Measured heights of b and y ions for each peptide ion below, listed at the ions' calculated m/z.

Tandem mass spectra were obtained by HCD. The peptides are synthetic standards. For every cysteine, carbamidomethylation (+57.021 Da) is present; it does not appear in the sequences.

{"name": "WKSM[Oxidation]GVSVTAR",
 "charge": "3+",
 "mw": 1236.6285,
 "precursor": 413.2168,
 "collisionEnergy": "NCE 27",
 "peak_list": [[158.094, 2, "b2^2"], [174.106, 2, "y3^2"], [175.119, 10, "y1"], [246.156, 5, "y2"], [267.156, 2, "y5^2"], [303.639, 2, "b5^2"], [347.204, 42, "y3"], [353.173, 1, "b6^2"], [446.272, 17, "y4"], [526.282, 9, "y10^2"], [533.304, 100, "y5"], [606.270, 8, "b5"], [632.373, 2, "y6"], [689.394, 3, "y7"], [705.339, 2, "b6"], [792.371, 3, "b7"]]}

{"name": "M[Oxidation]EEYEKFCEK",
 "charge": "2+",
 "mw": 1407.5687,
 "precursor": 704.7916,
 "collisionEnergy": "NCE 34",
 "peak_list": [[147.113, 30, "y1"], [276.155, 28, "y2"], [277.085, 57, "b2"], [406.128, 60, "b3"], [436.186, 78, "y3"], [502.231, 16, "y7^2"], [566.753, 10, "y8^2"], [569.191, 6, "b4"], [583.254, 100, "y4"], [631.274, 12, "y9^2"], [698.234, 2, "b5"], [711.349, 69, "y5"], [840.392, 49, "y6"], [973.397, 3, "b7"], [1003.455, 84, "y7"], [1132.498, 53, "y8"], [1261.541, 14, "y9"]]}

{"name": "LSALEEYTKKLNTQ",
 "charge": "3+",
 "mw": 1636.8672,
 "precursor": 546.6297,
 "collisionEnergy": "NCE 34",
 "peak_list": [[147.076, 47, "y1"], [201.123, 58, "b2"], [248.124, 28, "y2"], [272.160, 36, "b3"], [362.167, 7, "y3"], [416.748, 2, "y7^2"], [475.251, 4, "y4"], [498.280, 11, "y8^2"], [518.271, 2, "b9^2"], [562.801, 19, "y9^2"], [582.319, 2, "b10^2"], [603.346, 27, "y5"], [627.322, 41, "y10^2"], [683.864, 46, "y11^2"], [719.383, 64, "y12^2"], [731.441, 21, "y6"], [746.406, 4, "b13^2"], [762.899, 100, "y13^2"], [832.489, 35, "y7"], [995.552, 27, "y8"], [1124.595, 20, "y9"], [1163.631, 5, "b10"], [1253.637, 16, "y10"], [1366.721, 2, "y11"]]}

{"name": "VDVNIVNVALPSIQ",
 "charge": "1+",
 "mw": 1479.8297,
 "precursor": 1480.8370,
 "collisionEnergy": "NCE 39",
 "peak_list": [[147.076, 28, "y1"], [215.103, 66, "b2"], [260.160, 24, "y2"], [314.171, 48, "b3"], [347.193, 3, "y3"], [428.214, 100, "b4"], [444.245, 36, "y4"], [541.298, 77, "b5"], [557.329, 4, "y5"], [640.366, 14, "b6"], [754.409, 17, "b7"], [853.478, 9, "b8"], [924.515, 1, "b9"]]}

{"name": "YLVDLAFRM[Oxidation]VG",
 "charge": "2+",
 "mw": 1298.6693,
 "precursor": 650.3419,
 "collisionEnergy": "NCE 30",
 "peak_list": [[175.108, 3, "y2"], [277.155, 100, "b2"], [322.143, 2, "y3"], [376.223, 7, "b3"], [405.221, 1, "y7^2"], [478.244, 11, "y4"], [489.774, 2, "b8^2"], [491.250, 14, "b4"], [563.292, 5, "b9^2"], [604.334, 3, "b5"], [625.313, 28, "y5"], [696.350, 37, "y6"], [809.434, 24, "y7"], [822.440, 1, "b7"], [924.461, 53, "y8"], [978.541, 4, "b8"], [1023.529, 59, "y9"], [1125.576, 4, "b9"], [1136.613, 5, "y10"]]}

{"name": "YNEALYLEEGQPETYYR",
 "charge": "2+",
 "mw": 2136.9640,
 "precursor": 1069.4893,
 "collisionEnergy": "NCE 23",
 "peak_list": [[175.119, 4, "y1"], [338.182, 14, "y2"], [407.156, 5, "b3"], [478.193, 16, "b4"], [501.246, 12, "y3"], [591.277, 25, "b5"], [754.341, 21, "b6"], [828.389, 100, "y6"], [867.425, 17, "b7"], [956.447, 15, "y7"], [996.467, 12, "b8"], [1013.469, 37, "y8"], [1125.510, 15, "b9"], [1142.511, 31, "y9"], [1182.531, 5, "b10"], [1271.554, 42, "y10"], [1310.590, 33, "b11"], [1384.638, 40, "y11"], [1547.701, 23, "y12"]]}

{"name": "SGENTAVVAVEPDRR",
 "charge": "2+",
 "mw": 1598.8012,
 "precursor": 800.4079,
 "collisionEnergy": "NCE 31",
 "peak_list": [[175.119, 33, "y1"], [331.220, 100, "y2"], [543.300, 33, "y4"], [659.299, 17, "b7"], [663.860, 33, "y12^2"]]}